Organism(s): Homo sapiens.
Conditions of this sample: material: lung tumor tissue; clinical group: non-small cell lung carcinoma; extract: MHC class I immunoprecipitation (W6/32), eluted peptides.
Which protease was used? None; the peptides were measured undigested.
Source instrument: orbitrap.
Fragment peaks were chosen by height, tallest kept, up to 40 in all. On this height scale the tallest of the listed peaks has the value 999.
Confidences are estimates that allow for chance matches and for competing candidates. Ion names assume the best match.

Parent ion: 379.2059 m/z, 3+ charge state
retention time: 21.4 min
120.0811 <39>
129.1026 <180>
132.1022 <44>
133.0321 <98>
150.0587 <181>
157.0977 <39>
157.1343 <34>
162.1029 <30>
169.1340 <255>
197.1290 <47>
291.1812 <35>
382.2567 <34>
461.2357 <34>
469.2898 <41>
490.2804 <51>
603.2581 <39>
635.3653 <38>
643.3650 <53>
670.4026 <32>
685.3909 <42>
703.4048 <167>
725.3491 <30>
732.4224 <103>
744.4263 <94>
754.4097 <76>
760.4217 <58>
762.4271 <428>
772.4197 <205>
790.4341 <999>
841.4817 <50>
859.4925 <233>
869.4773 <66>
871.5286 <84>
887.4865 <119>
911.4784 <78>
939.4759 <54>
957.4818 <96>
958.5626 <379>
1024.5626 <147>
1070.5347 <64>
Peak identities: 150.0587 y(1); 157.0977 a(2); 382.2567 int. PRK; 469.2898 b(4); 635.3653 b(6)-H2O; 703.4048 int. PRKPSH; 772.4197 b(7)-H2O; 790.4341 b(7); 859.4925 a(8); 869.4773 b(8)-H2O; 887.4865 b(8)
Proposed peptide: SPRKPSHPVM (0.90)
Modified residues: none
Molecular formula: C49H82N16O13S
Calculated monoisotopic mass: 1134.5968 Da
Bonds covered: 4 of 9
Source protein: Centrosomal protein POC5 (POC5, Q8NA72)
Protein positions: 109-118
Protein's organism: Homo sapiens
Neutral mass: 1134.596 Da